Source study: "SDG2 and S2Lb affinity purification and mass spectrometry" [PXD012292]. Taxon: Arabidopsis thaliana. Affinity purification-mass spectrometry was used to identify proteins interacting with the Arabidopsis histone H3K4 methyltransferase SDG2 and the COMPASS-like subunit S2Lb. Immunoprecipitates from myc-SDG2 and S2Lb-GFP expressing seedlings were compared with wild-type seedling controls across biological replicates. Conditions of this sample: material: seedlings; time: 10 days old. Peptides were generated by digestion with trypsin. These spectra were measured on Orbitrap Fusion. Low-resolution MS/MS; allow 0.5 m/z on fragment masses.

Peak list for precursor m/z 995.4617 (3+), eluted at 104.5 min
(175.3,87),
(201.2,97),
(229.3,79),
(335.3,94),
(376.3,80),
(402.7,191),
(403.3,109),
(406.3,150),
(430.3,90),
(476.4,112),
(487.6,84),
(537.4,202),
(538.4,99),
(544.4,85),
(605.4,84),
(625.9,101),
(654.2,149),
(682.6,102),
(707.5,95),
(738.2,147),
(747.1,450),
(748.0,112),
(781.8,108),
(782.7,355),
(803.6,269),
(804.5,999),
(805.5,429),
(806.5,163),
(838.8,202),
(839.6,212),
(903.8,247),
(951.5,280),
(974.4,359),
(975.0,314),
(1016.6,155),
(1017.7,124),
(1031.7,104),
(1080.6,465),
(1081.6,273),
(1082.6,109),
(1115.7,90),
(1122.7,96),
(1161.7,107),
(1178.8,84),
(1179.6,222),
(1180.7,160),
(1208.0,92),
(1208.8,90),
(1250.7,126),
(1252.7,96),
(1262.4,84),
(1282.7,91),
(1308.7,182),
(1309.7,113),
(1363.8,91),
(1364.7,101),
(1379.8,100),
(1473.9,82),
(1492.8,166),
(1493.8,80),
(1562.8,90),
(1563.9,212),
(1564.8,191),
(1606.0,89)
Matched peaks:
ion	m/z
y7	804.5
y9	1080.6
y13++ or b13++	747.1
y7 isotope	805.5
y8	951.5
y9 isotope	1081.6
b14++	803.6
b16++	903.8
y10	1179.6
y4	537.4
y11	1308.7
y13 or b13	1492.8
y10 isotope	1180.7
y3	406.3
b13-H2O++ or y13-H2O++	738.2
b11	1250.7
y11 isotope	1309.7
y8++	476.4
y10-H2O	1161.7
b12++	682.6
b11++	625.9
y12	1379.8
y6	707.5
y2	335.3
b12	1363.8
b14	1606.0
y1	175.3
y22++	1262.4
b2-H2O	229.3
Plausible peptides:
1. DMSQADFGRLELELAEVEM[Oxidation]PGLMAC[Carbamidomethyl]R | 0.99
PTMs: oxidation on M19 and carbamidomethylation on C25; Precursor mass error: +2.8 ppm; Intensity explained: 56%; Cleavages seen: 14 of 25; Observed mass: 2983.363 Da